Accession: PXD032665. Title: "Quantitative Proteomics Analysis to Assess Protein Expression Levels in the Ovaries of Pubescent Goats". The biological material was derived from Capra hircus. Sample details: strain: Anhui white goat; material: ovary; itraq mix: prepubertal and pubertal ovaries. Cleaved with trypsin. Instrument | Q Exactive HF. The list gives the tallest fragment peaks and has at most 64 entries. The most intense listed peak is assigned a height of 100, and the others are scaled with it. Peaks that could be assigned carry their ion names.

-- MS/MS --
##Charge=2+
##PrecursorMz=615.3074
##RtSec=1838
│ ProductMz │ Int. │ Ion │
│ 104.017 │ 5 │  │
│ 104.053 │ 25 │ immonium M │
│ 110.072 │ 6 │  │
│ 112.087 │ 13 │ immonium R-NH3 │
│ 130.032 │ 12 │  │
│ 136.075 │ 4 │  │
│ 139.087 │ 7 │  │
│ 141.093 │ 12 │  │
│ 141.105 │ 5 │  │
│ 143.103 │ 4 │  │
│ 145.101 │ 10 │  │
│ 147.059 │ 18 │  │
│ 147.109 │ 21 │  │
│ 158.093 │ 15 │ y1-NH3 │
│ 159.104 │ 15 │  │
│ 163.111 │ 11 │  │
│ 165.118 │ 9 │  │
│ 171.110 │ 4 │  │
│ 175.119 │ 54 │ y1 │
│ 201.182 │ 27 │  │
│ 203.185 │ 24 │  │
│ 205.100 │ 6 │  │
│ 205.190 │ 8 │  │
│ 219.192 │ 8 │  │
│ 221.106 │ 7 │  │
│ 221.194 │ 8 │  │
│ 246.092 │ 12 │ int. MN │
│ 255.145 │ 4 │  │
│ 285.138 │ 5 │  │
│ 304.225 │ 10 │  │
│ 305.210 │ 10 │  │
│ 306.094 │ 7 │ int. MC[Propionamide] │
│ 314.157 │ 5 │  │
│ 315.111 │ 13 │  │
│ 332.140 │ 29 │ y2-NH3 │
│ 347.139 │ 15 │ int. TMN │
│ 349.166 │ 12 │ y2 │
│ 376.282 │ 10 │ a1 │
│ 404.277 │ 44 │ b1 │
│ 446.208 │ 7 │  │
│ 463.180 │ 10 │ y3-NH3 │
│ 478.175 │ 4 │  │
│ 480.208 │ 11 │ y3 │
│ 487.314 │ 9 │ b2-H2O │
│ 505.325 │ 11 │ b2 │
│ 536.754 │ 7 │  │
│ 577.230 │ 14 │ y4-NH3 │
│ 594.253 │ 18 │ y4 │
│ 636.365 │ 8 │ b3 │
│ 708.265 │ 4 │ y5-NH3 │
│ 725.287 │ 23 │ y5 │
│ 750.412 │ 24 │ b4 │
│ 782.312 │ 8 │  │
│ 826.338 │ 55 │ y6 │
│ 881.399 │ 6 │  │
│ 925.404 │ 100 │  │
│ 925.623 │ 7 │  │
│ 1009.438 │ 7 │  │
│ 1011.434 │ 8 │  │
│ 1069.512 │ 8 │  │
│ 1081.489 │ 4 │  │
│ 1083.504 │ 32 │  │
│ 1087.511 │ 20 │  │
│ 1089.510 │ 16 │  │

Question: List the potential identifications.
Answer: [iTRAQ8plex]-VTMNMC[Propionamide]R
Assignment confidence: highly likely, 90%

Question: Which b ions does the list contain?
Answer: b1, b2, b3 and b4.